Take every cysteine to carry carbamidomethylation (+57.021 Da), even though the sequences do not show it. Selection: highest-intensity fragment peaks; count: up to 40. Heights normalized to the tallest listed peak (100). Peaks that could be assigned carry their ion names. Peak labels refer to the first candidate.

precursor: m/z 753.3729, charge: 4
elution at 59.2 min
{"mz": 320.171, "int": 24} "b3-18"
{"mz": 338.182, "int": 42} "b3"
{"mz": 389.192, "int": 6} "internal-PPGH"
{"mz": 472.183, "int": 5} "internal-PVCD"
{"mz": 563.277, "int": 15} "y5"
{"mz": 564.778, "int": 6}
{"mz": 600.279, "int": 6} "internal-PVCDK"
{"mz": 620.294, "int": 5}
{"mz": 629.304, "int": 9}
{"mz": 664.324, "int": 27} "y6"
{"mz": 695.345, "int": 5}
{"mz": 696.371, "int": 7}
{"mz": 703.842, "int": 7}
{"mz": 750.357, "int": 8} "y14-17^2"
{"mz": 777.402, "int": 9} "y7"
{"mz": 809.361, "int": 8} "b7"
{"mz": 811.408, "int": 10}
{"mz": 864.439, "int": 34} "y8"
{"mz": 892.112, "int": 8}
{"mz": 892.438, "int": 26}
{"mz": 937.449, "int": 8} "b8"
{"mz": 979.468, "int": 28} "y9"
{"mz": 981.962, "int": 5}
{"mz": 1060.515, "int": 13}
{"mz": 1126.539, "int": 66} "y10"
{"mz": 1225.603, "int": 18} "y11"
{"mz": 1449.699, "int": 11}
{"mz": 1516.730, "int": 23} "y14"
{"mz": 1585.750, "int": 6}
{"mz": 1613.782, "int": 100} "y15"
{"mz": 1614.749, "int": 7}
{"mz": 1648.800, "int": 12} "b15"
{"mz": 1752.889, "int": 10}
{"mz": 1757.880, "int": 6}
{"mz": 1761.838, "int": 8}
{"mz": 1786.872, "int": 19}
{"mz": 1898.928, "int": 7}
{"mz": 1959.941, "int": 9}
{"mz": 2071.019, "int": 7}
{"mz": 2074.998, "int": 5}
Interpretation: SLHPVCDKIEAFPPGHVFDSLTGETTR
Confidence: high, 99%
PTMs: only the fixed ones
Elemental formula: C133H204N36O42S
Error: -1.0 ppm
Cleavages seen: 13 of 26
Protein match: asparagine synthase (glutamine-hydrolyzing) (SMACR_05583, A0A8S8ZE15)
Position in protein: 165-191
Organism: Sordaria macrospora
Observed mass: 3009.462 Da
Order not shown by the fragments: S1-H3, P4-D7, I9-F12, P14-G15, G23-R27

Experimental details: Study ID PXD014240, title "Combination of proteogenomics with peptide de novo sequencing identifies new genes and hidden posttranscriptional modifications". The sample under study is from Sordaria macrospora. The sample: strain: R19027 (wild type); genotype: wild type; genome: PRJNA391581; material: mycelium; time: 7 days; medium: BMM liquid medium; method: trypsin digestion, pH 8. Digestion enzyme: trypsin.